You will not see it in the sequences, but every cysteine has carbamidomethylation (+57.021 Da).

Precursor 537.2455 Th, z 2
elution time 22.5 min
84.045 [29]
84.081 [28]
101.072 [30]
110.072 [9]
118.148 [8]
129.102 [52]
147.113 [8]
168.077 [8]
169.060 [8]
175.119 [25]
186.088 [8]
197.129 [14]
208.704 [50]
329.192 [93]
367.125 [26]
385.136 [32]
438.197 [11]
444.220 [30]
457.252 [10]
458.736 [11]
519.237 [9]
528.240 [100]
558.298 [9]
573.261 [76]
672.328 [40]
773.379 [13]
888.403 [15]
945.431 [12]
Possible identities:
  QGDTVEN[+0.9840]GPR | confident
PTMs: deamidation on N7; Chemical formula: C42H68N14O19; Theoretical neutral mass: 1072.4785 Da; Precursor mass error: -1.9 ppm; Matched intensity: 68%; Source protein: Large ribosomal subunit protein uL2 (rplB, A0A9R0NRE5); Location: 113-122; Measured neutral mass: 1072.476 Da; Stretches of unproven order: G8-P9
Interpreted peaks:
175.119  y1
329.192  y3
444.220  y4
573.261  y5
672.328  y6
773.379  y7
888.403  y8
945.431  y9
186.088  b2
168.077  b2-18
169.060  b2-17
385.136  b4-17
101.072  a1
528.240  precursor-18(2+)
84.045  immonium E-18

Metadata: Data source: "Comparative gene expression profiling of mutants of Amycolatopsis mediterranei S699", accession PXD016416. The biological source of the sample is Amycolatopsis mediterranei S699. Sample details: material: cells. The protease used was trypsin. Measured on Q Exactive.